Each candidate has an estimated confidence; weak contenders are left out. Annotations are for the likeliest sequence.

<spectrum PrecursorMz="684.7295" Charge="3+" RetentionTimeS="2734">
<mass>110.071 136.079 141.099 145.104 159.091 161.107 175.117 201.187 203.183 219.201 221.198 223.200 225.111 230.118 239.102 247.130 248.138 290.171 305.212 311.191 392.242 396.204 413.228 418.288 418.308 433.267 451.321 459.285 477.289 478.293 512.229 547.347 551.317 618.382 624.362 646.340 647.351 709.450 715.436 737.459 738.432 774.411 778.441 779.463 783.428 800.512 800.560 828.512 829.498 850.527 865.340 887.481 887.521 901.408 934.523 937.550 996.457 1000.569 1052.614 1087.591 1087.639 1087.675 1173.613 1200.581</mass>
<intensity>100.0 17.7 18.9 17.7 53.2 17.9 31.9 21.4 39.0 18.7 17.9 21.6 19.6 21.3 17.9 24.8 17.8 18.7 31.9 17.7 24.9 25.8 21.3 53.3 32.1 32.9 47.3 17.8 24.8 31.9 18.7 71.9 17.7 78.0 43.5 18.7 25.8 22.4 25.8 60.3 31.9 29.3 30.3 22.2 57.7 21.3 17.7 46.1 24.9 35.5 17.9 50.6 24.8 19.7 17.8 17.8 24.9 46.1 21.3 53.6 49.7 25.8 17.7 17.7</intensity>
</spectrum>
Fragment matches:
110.071  Imm-H
175.117  y_1
305.212  intact tag
418.288  b_1
547.347  b_2
618.382  b_3
715.436  b_4
774.411  y_6
800.512  a_5
828.512  b_5
887.481  y_7
1000.569  y_8
1052.614  b_7
1087.591  y_9
Candidate: [iTRAQ8plex]-IEAPLHSLLEQTQLR, 0.99
Mods: an iTRAQ 8-plex tag on the N-terminus
Molecular formula: C84[13C]7H154N25[15N]O27
Matched intensity: 34%
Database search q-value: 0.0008
Protein: Heat shock protein 105 kDa (HSPA4L, A0ABI7YCK3)
Protein positions: 338-352
Organism: Felis catus
Observed mass: 2051.167 Da
Residues whose order the peaks leave open: E10-L14

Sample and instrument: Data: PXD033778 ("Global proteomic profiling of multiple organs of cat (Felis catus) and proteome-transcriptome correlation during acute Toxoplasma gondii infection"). Sample from Felis catus. Cleaved with trypsin. Measurements were performed with TripleTOF 5600 as the instrument.